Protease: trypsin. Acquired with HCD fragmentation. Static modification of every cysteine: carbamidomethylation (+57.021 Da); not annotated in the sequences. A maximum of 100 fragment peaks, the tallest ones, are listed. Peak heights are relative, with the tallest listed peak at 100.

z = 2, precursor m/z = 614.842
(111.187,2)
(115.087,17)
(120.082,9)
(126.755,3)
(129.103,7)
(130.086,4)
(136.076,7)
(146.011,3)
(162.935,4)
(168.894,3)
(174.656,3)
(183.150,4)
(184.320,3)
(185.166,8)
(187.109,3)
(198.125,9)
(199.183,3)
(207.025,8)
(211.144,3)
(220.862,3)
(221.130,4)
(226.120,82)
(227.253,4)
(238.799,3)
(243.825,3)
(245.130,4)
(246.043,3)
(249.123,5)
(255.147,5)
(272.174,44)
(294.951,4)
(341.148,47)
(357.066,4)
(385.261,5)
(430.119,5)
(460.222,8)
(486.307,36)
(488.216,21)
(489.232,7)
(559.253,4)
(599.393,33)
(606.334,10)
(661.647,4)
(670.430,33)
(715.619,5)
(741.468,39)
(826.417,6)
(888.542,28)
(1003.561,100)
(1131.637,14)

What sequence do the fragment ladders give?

Neutral precursor mass: 1227.669 Da, from m/z 614.842 at charge 2+.

The y ions, taken from the C-terminus, build up from water plus a proton (19.018):
y2 272.174: +253.156 = tentatively P + R, order unknown
y3 385.261: +113.087 = L/I
y4 486.307: +101.046 = T
y5 599.393: +113.086 = L/I
y6 670.430: +71.037 = A
y7 741.468: +71.038 = A
y8 888.542: +147.074 = F
y9 1003.561: +115.019 = D
y10 1131.637: +128.076 = Q
Interval from the last y ion to the full peptide (MH+): 97.04 = P

b series, N-terminal end first, starting from the mass of a proton (1.007):
b2 226.120: +225.113 = tentatively P + Q, order unknown
b3 341.148: +115.028 = D
b4 488.216: +147.068 = F
b5 559.253: +71.037 = A

These steps get as far as PQDFAALTL[253.156 Da], leaving the gaps open. I and L are not distinguished.

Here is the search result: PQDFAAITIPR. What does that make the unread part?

253.156: PR, 253.154 by calculation
Peptide mass: 1227.661 Da (calculated).

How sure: confident, 99%
Interpreted peaks: imm F at 120.082, IP-CO internal at 183.150, a2 at 198.125, IP internal at 211.144, b2 at 226.120, y2-NH3 at 255.147, y2 at 272.174, b3 at 341.148, y3 at 385.261, a4 at 460.222, y4 at 486.307, b4 at 488.216, b5 at 559.253, y5 at 599.393, prec-NH3++ at 606.334, y6 at 670.430, y7 at 741.468, b8-H2O at 826.417, y8 at 888.542, y9 at 1003.561, y10 at 1131.637